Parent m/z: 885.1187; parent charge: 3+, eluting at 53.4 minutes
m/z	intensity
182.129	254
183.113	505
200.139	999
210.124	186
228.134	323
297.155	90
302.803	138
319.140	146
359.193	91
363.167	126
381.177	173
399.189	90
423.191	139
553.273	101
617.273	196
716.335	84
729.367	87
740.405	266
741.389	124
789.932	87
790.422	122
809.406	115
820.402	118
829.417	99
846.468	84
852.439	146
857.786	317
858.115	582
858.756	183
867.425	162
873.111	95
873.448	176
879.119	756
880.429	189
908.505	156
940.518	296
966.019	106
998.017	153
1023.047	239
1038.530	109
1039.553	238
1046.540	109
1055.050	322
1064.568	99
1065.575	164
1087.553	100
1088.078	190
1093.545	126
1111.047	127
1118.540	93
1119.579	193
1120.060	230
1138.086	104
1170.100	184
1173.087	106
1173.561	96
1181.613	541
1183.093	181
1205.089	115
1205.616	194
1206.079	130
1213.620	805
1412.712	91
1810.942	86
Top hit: QVSTENDSTLVHRFPLLVGHM(+15.99)EK
Assignment confidence: 99%
Competing matches: none found
Theoretical neutral mass: 2652.3330 Da | Precursor mass error: +0.5 ppm | Matched intensity: 55% | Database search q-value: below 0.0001 | From protein: E3 ubiquitin-protein ligase MYCBP2 (Mycbp2, Q7TPH6) | Species: Mus musculus | Measured neutral mass: 2652.334 Da
Fragment annotation: 200.14 = a2, 210.12 = b2-H2O, 228.13 = b2, 297.16 = b3-H2O, 359.19 = y3-CH4SO, 399.19 = b4-NH3, 423.19 = y3, 553.27 = y5-CH4SO, 617.27 = y5, 716.34 = y6, 740.41 = y12²⁺, 789.93 = y13²⁺, 809.41 = y21³⁺, 829.42 = y7, 846.47 = y14²⁺, 879.12 = p-H2O³⁺, 940.52 = y16²⁺, 998.02 = y17²⁺, 1023.05 = y18-CH4SO²⁺, 1038.53 = b19-H2O²⁺, 1039.55 = y9, 1046.54 = y18-NH3²⁺, 1055.05 = y18²⁺, 1111.05 = y19-NH3²⁺, 1119.58 = y19²⁺, 1170.10 = y20²⁺, 1181.61 = y21-CH4SO²⁺, 1205.09 = y21-NH3²⁺, 1213.62 = y21²⁺

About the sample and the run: The sample was obtained from Mus musculus. Conditions of this sample: strain: NRAS-mutated mouse melanoma cells; material: cultured melanoma cells; medium: HAM F-12 with 10% fetal bovine serum; extract: anti-ARAF immunoprecipitation, on-bead tryptic digest. Digestion protease: trypsin. Spectra were acquired by HCD fragmentation; the instrument was Q Exactive HF-X.